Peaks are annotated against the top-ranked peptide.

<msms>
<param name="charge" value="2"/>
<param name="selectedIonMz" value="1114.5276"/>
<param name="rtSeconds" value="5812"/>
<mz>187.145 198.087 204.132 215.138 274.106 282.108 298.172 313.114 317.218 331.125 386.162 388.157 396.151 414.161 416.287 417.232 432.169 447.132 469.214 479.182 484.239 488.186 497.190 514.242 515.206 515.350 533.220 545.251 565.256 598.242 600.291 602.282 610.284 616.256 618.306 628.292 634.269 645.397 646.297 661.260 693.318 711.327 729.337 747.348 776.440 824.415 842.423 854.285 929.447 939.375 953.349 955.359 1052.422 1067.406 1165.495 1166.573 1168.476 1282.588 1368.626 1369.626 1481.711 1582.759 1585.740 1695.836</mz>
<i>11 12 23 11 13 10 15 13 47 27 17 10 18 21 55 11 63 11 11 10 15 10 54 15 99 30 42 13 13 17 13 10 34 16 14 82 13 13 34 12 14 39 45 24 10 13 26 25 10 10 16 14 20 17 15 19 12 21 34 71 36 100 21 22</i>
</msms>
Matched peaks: 1582.759: y14, 515.206: b6-18, 628.292: b7-18, 432.169: b5, 416.287: y4, 317.218: y3, 729.337: b8-18, 533.220: b6, 1481.711: y13, 646.297: b7, 1368.626: y12, 515.350: y5, 331.125: b4, 842.423: b9-18, 747.348: b8, 204.132: y2, 1695.836: y15, 414.161: b5-18, 1166.573: y10, 618.306: a7, 313.114: b4-18, 198.087: b3-18, 187.145: int TI-28, 417.232: int TTIT, 447.132: int SDED, 215.138: int TI, 929.447: b10-18
Possible peptides:
- GSADTTITISDEDFMEVVLGK, 99%
Modified residues: none
Elemental formula: C95H154N22O37S
Precursor error: -7.2 ppm
Matched intensity: 58%
Bond coverage: 11 of 20
Measured neutral mass: 2227.041 Da
Stretches of unproven order: G1-D4, S10-D11, E12-E16, G20-K21

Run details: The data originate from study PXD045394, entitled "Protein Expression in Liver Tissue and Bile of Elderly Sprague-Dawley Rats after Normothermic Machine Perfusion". Sample from Rattus norvegicus. Recorded for this sample: strain: Sprague-Dawley; material: liver tissue. Proteins were subjected to digestion with trypsin. Instrument = impact II.